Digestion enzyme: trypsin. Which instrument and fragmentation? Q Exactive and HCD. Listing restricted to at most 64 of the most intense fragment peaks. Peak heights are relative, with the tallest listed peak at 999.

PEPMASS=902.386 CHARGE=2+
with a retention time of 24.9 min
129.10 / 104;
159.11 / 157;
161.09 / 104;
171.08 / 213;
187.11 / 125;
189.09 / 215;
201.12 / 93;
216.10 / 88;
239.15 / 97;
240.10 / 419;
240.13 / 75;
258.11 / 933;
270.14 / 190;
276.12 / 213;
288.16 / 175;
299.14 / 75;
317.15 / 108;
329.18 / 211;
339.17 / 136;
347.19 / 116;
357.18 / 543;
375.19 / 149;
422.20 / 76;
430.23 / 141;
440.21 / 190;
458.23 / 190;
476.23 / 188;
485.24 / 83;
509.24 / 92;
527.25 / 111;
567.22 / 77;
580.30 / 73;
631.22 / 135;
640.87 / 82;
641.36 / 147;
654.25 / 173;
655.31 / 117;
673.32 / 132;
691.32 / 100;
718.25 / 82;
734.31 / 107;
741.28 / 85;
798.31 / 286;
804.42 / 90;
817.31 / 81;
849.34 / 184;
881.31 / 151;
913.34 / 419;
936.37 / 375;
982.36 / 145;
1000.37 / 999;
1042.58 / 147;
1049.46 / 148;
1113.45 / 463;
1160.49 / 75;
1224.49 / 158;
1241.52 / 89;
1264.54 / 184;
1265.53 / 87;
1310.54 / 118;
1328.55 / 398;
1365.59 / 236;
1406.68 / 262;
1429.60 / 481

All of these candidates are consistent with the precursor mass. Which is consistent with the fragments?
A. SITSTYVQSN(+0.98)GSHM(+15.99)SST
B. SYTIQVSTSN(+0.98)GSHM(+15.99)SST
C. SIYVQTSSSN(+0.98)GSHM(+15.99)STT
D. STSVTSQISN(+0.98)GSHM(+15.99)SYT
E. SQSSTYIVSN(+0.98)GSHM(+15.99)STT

D, which is STSVTSQISN(+0.98)GSHM(+15.99)SYT. b and y ion matches: 1 for A, 0 for B, 1 for C, 15 for D and 1 for E.

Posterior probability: 98%
Annotation:
internal-SV-28 159.11
a(2) 161.09
b(2)-18 171.08
internal-SV 187.11
b(2) 189.09
internal-VT 201.12
internal-SQ 216.10
b(3)-18 258.11
internal-TSV-18 270.14
b(3) 276.12
internal-TSV 288.16
internal-TSQ-18 299.14
internal-TSQ 317.15
internal-SQI 329.18
a(4) 347.19
b(4)-18 357.18
b(4) 375.19
internal-TSQI 430.23
b(5)-18 458.23
b(5) 476.23
y(5) 654.25
b(7)-18 673.32
b(7) 691.32
y(7)-64 734.31
y(6) 741.28
y(7) 798.31
b(8) 804.42
y(8)-64 849.34
y(8) 913.34
y(9)-64 936.37
y(9)-18 982.36
y(9) 1000.37
y(10)-64 1049.46
y(10) 1113.45
y(11)-17 1224.49
y(11) 1241.52
y(12)-64 1264.54
y(12)-18 1310.54
y(12) 1328.55
y(13)-64 1365.59
y(13) 1429.60